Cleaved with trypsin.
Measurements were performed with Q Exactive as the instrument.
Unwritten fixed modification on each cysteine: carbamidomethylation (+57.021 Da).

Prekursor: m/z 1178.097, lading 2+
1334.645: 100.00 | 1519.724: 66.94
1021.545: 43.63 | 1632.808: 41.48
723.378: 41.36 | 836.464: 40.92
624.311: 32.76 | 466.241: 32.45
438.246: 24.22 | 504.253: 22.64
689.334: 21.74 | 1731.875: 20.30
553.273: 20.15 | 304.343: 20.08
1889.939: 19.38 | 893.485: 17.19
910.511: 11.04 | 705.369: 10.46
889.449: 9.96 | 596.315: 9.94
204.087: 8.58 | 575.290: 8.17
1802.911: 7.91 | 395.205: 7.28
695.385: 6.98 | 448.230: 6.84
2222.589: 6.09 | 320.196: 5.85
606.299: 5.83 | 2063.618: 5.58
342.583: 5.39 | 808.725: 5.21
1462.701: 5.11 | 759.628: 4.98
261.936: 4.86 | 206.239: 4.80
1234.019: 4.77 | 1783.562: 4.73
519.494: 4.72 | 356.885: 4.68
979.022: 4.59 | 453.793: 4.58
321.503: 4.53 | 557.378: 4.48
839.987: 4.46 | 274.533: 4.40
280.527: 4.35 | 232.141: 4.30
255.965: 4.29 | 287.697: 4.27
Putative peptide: GTGLHSAVLGQPNSFTVNASNAGR
Confidence in the match: 99%
Calculated mass: 2354.1727 Da | Intensity explained: 82% | Cleavages seen: 12 of 23 | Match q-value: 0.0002 | Observed mass: 2354.179 Da | Stretches of unproven order: G1-H5, P12-F15, T16-V17, S20-A22, G23-R24
Marked peaks:
232.141 y2
395.205 int. GLHS
438.246 a5
448.230 b5-H2O
466.241 b5
504.253 y5
553.273 b6
575.290 y6
596.315 a7
606.299 b7-H2O
624.311 b7
689.334 y7
695.385 a8
705.369 b8-H2O
723.378 b8
836.464 b9
889.449 y9
893.485 b10
1021.545 b11
1334.645 y13
1462.701 y14
1519.724 y15
1632.808 y16
1731.875 y17
1802.911 y18
1889.939 y19